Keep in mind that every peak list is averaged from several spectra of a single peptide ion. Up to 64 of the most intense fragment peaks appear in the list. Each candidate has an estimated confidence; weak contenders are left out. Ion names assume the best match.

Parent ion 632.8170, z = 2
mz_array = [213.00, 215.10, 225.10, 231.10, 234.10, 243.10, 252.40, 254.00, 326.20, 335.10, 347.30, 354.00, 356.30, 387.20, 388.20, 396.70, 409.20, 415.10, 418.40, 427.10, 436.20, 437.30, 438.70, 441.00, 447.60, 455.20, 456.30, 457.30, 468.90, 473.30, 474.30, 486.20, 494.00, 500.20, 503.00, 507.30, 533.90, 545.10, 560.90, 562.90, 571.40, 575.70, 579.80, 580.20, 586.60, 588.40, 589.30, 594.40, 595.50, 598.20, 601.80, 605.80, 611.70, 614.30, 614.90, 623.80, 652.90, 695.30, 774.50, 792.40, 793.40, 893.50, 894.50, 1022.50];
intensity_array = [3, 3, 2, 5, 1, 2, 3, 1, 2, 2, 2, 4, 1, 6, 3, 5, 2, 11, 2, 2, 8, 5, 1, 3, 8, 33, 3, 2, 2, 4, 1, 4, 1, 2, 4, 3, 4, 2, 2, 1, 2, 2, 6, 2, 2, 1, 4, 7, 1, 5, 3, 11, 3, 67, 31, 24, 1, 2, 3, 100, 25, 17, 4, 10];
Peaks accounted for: 215.10: a2, 225.10: b2-H2O, 396.70: y8^2, 436.20: y4, 447.60: y9^2, 455.20: b4-H2O, 456.30: b4-H2O+i, 473.30: b4, 474.30: b4+i, 507.30: y5, 594.40: y6, 595.50: y6+i, 623.80: prec-H2O^2, 695.30: y7, 774.50: y8-H2O, 792.40: y8, 793.40: y8+i, 893.50: y9, 894.50: y9+i, 1022.50: y10
Ranked matches:
1) ELETPTSATTSK [firm]
Modified residues: none; Formula: C52H89N13O23; Calculated monoisotopic mass: 1263.6194 Da; Explained intensity: 54%; Protein match: Uncharacterized helicase C15C4.05 (SPBC15C4.05, O60114); Taxon: Schizosaccharomyces pombe

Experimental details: Sample origin: Schizosaccharomyces pombe. Fragmented using CID. The fragment scans are low resolution (about ±0.5 m/z).